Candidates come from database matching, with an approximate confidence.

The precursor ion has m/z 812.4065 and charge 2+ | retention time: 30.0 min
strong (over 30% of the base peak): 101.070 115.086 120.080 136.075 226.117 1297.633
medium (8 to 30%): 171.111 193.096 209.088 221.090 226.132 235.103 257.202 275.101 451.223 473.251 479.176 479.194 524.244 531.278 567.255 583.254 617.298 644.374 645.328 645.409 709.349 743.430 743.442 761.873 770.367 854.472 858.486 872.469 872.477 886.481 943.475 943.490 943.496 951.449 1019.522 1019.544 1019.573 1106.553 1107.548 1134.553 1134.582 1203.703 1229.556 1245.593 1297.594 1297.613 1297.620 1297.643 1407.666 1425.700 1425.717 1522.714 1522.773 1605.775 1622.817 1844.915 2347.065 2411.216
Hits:
  TPQYDFEVLRNLE	99%
Modifications: none; Molecular formula: C73H110N18O24; Theoretical neutral mass: 1622.7940 Da; Intensity explained: 33%; Bonds covered: 9 of 12; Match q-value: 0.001; Source protein: Interleukin-10 receptor subunit beta (IL10RB, Q08334); Taxon: Homo sapiens; Residues the ladder does not order: R10-E13
Peaks accounted for:
| m/z | ion |
|---|---|
| 531.278 | y4+ |
| 644.374 | y5+ |
| 743.442 | y6+ |
| 872.477 | y7+ |
| 1019.544 | y8+ |
| 1134.582 | y9+ |
| 1297.643 | y10+ |
| 1425.700 | y11+ |
| 1522.773 | y12+ |
| 761.873 | y12++ |
| 854.472 | y7-H2O+ |
| 1407.666 | y11-H2O+ |
| 171.111 | a2+ |
| 101.070 | Imm-Q |
| 120.080 | Imm-F |
| 136.075 | Imm-Y |

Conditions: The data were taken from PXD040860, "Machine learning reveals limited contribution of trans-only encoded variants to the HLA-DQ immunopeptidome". The biological material was derived from Homo sapiens. No protease was added before measurement. The spectra were recorded on TripleTOF 5600.